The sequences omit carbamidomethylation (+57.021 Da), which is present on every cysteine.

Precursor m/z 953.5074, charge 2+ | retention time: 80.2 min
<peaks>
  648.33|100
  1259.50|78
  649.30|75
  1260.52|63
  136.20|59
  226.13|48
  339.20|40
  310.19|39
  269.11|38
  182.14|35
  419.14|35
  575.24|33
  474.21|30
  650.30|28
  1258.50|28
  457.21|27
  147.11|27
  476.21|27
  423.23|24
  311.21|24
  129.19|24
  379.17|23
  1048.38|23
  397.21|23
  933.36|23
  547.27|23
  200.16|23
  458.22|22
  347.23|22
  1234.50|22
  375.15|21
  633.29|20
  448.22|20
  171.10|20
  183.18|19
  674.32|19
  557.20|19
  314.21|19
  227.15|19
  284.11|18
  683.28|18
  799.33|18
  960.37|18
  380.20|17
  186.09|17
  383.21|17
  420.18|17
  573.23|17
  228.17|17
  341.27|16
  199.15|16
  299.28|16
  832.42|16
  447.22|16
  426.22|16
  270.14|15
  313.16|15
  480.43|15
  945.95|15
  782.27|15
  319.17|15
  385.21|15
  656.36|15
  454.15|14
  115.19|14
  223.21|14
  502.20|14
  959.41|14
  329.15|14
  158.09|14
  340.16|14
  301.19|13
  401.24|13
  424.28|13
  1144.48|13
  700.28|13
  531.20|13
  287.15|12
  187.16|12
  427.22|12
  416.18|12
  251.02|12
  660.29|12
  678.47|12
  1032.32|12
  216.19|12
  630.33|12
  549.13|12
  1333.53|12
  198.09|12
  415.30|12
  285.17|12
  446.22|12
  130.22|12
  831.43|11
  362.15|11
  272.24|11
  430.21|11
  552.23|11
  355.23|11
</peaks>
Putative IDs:
* RFDGVLAAELADPQLYK: 99%
Calculated mass: 1904.9996 Da; Mass error: +0.3 ppm; Backbone bonds with an ion: 8 of 16; Order taken from the database: R1-D3, L6-E9, L10-D12, P13-Q14
Assigned peaks: y5 = 648.33; imm. Y = 136.20; y2 = 310.19; b3 = 419.14; b5 = 575.24; y8++ = 474.21; y1 = 147.11; b4 = 476.21; y3 = 423.23; a5 = 547.27; a4 = 448.22; b5-H2O = 557.20; b9 = 959.41; b3-H2O = 401.24; b2-NH3 = 287.15; a6 = 660.29; y5-H2O = 630.33

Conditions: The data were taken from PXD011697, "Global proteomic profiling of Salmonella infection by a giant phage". The origin of the sample is Salmonella phage SPN3US. Proteolysis was carried out with trypsin. Which instrument? Orbitrap Fusion Lumos. Low-resolution MS/MS; allow 0.5 m/z on fragment masses.